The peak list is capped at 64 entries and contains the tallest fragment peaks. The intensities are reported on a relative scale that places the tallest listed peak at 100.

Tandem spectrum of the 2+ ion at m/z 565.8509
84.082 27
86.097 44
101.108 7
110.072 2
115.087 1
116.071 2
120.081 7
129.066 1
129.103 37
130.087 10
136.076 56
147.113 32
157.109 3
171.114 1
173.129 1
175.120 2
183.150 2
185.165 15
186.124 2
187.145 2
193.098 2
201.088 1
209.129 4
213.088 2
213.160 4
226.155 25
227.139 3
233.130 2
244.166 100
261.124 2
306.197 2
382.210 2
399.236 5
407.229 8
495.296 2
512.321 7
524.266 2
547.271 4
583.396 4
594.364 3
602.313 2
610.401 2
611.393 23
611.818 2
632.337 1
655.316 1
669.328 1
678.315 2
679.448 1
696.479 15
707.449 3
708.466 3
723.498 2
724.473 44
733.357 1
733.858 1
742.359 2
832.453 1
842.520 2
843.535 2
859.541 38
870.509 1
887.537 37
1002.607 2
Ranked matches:
1. RIEIVLYPK | 99%
Chemical formula: C54H91N13O13; Calculated monoisotopic mass: 1129.6859 Da; Error: +1.2 ppm; Intensity explained: 89%; Cleavages seen: 6 of 8; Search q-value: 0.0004; Stretches of unproven order: R1-E3
Fragment annotation: 84.08 = immonium K-NH3, 86.10 = immonium L/I, 101.11 = immonium K, 129.10 = y1-H2O, 130.09 = y1-NH3, 136.08 = immonium Y, 147.11 = y1, 185.17 = internal IV-CO, 213.16 = internal IV, 226.16 = y2-H2O, 227.14 = y2-NH3, 233.13 = internal YP-CO, 244.17 = y2, 261.12 = internal YP, 306.20 = b5^2, 382.21 = b3-NH3, 399.24 = b3, 407.23 = y3, 495.30 = b4-NH3, 512.32 = b4, 583.40 = a5, 594.36 = b5-NH3, 611.39 = b5, 696.48 = a6, 707.45 = b6-NH3, 724.47 = b6, 859.54 = a7, 870.51 = b7-NH3, 887.54 = b7

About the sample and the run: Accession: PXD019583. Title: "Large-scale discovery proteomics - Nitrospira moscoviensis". Sample from Nitrospira moscoviensis. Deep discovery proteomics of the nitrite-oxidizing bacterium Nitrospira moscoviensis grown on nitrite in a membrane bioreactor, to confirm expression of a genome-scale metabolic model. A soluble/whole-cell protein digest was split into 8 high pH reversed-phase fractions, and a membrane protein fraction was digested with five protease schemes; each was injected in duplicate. The sample: strain: M-1; genome: NZ_CP011801.1; material: cells; medium: NOB mineral salts medium with nitrite; setting: membrane bioreactor, steady state; extract: membrane protein fraction (DDM solubilised). Digestion: trypsin. Data were collected on Q Exactive.